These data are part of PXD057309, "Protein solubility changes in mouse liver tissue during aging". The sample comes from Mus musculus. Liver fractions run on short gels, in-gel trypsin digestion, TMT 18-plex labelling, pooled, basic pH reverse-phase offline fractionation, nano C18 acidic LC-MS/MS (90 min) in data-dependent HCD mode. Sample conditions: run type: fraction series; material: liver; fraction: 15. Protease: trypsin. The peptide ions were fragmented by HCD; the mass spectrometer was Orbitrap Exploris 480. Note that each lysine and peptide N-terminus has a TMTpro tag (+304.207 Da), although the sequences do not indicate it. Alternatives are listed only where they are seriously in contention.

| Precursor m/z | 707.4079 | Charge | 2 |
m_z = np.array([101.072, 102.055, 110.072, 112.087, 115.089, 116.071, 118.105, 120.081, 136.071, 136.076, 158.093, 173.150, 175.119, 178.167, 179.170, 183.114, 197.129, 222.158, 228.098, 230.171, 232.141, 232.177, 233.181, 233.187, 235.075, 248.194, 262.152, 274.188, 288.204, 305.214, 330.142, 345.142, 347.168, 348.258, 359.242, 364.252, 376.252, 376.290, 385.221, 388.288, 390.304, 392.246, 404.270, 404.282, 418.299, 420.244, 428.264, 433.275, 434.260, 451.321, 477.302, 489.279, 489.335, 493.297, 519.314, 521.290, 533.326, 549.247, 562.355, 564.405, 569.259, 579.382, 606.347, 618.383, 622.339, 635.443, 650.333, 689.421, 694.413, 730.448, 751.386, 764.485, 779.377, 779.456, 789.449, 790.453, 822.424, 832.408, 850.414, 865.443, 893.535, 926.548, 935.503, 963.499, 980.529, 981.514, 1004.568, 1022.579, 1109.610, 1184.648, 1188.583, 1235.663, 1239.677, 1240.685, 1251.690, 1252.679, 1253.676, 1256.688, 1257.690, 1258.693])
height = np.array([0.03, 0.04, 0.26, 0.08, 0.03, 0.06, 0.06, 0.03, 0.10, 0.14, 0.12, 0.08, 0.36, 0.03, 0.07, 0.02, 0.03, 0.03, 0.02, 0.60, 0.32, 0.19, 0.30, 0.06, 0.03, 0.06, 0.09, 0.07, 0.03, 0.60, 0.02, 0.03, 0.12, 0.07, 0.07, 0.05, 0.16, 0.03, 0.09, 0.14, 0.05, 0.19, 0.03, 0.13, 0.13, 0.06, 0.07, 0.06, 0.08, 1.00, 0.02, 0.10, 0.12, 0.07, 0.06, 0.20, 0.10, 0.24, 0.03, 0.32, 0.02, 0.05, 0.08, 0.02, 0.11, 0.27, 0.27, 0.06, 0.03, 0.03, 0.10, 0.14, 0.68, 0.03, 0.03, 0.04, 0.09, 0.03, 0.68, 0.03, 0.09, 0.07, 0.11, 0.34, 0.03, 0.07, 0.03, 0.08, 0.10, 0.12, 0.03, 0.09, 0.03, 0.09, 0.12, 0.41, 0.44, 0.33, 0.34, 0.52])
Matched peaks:
m/z 451.321: y1 +K
m/z 564.405: y2 +L
m/z 635.443: y3 +A
m/z 764.485: y4 +E
m/z 893.535: y5 +E
m/z 1022.579: y6 +E
m/z 392.246: b1 +S
m/z 521.290: b2 +E
m/z 650.333: b3 +E
m/z 779.377: b4 +E
m/z 850.414: b5 +A
m/z 963.499: b6 +L
m/z 1004.568: y6-18
m/z 832.408: b5-18
m/z 364.252: a1
m/z 493.297: a2
m/z 622.339: a3
m/z 751.386: a4
m/z 822.424: a5
m/z 935.503: a6
m/z 102.055: immonium E
m/z 305.214: intact tag
Best hit: SEEEALK (confidence 0.99)
Formula: C49[13C]14H106N10[15N]4O21
Precursor error: +0.3 ppm
Bonds covered: 6 of 6
Protein: Phosphatidylinositol 4,5-bisphosphate 3-kinase catalytic subunit beta isoform (Pik3cb, Q8BTI9)
Position in protein: 1027-1033
Order not fixed by the main ion series: none